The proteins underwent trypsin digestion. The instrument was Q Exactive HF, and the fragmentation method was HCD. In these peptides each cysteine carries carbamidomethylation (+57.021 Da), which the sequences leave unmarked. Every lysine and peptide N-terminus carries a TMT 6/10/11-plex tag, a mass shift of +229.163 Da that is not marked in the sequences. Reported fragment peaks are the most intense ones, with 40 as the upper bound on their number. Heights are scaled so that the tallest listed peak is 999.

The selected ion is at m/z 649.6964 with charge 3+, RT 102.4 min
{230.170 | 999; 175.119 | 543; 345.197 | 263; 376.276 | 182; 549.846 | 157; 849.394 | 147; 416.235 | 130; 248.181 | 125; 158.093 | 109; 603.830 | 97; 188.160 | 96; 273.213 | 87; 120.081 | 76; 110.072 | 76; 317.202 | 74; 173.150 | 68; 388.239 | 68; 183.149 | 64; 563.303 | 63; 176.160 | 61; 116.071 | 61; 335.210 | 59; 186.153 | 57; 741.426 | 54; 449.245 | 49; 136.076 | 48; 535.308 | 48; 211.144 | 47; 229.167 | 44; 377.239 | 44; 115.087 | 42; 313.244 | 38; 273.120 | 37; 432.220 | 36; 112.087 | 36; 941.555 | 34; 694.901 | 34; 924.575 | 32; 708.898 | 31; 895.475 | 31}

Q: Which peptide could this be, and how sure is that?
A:
- DAFGGGDKPLVAADR	very high, 99%

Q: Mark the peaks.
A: 230.170 = intact tag | 175.119 = y1 | 345.197 = b1 | 549.846 = y8 2+ | 849.394 = b7 | 416.235 = b2 | 158.093 = y1-NH3 | 603.830 = b8 2+ | 120.081 = imm. F | 317.202 = a1 | 388.239 = a2 | 183.149 = internal PL-CO | 563.303 = b3 | 741.426 = y7 | 535.308 = a3 | 211.144 = internal PL | 273.120 = y2-NH3 | 432.220 = y4 | 112.087 = imm. R-NH3 | 708.898 = b10 2+

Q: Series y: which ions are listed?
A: y1, y4, y7 and y8.

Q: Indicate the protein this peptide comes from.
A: PDZ domain-containing protein (EMIHUDRAFT_436948, R1DZE0), residues 40 to 54.